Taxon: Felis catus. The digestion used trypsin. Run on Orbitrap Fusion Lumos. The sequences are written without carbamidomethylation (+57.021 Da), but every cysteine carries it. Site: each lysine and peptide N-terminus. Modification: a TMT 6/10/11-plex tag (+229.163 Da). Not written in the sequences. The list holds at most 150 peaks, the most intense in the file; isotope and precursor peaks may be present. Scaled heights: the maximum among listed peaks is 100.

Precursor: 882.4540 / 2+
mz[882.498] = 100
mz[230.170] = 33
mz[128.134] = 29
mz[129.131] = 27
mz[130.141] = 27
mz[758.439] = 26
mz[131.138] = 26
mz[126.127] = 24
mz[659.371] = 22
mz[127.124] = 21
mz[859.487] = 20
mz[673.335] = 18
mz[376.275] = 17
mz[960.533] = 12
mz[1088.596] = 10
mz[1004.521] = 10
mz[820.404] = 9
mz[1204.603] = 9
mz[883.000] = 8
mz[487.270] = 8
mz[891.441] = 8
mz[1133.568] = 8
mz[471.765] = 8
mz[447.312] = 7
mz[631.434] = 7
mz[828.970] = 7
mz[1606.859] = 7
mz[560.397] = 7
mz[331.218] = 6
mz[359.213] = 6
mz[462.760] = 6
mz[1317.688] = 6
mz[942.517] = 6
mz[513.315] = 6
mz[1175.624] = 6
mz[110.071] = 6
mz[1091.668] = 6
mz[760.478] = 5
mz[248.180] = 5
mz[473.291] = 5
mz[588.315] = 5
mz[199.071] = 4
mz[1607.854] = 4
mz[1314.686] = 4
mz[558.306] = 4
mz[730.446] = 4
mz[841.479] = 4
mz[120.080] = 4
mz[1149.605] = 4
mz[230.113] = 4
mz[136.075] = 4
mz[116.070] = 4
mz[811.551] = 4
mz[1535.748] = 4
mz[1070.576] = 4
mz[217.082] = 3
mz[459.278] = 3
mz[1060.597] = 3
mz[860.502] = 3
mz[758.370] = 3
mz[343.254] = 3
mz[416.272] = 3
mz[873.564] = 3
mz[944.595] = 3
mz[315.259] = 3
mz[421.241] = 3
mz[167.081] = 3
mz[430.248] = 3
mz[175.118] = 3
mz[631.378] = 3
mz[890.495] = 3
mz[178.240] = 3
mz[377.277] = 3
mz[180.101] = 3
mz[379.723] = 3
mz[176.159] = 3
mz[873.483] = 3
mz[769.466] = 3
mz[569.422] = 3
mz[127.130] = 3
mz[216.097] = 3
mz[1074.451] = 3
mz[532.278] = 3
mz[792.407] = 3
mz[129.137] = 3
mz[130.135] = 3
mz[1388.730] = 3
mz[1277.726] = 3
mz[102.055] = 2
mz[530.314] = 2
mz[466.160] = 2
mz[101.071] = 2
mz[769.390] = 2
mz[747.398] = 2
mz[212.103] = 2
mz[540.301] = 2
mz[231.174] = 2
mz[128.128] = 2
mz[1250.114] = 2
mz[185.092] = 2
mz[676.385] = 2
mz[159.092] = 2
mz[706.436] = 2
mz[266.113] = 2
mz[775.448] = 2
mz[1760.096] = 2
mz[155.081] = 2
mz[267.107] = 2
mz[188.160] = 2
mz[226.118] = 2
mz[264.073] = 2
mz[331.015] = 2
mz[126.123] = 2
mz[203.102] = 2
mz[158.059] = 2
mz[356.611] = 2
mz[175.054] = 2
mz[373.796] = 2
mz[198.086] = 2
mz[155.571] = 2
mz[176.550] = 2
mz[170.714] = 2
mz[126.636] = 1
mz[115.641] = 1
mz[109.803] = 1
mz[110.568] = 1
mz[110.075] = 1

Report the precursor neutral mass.
1762.893 Da, found by subtracting 1.00728 from the m/z and multiplying the difference by 2.

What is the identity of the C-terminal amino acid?
Proline, i.e. P.

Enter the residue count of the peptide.
15 residues.

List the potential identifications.
- SVGWVTTQSSESGIP | 99%

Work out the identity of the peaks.
116.070 y1 +P; 416.272 b2 +SV; 473.291 b3 +G; 659.371 b4 +W; 758.439 b5 +V; 859.487 b6 +T; 960.533 b7 +T; 1088.596 b8 +Q; 1175.624 b9 +S; 1535.748 b13; 841.479 b6-H2O; 942.517 b7-H2O; 1070.576 b8-H2O; 631.378 a4; 730.446 a5; 1060.597 a8; 101.071 Imm-Q; 102.055 Imm-E; 159.092 Imm-W; 230.170 tag ion; 126.123 tag reporter; 126.127 tag reporter; 127.124 tag reporter; 127.130 tag reporter; 128.128 tag reporter; 128.134 tag reporter; 129.131 tag reporter; 129.137 tag reporter; 130.135 tag reporter; 130.141 tag reporter; 131.138 tag reporter; 231.174 tag ion isotope

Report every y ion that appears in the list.
y1.

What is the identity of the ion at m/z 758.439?
m/z 758.439 is assigned as b5, that is, the first 5 residues (SVGWV), charge 1+.

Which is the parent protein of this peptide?
glycerol kinase (GK, A0ABI7YRQ5), residues 558 to 572.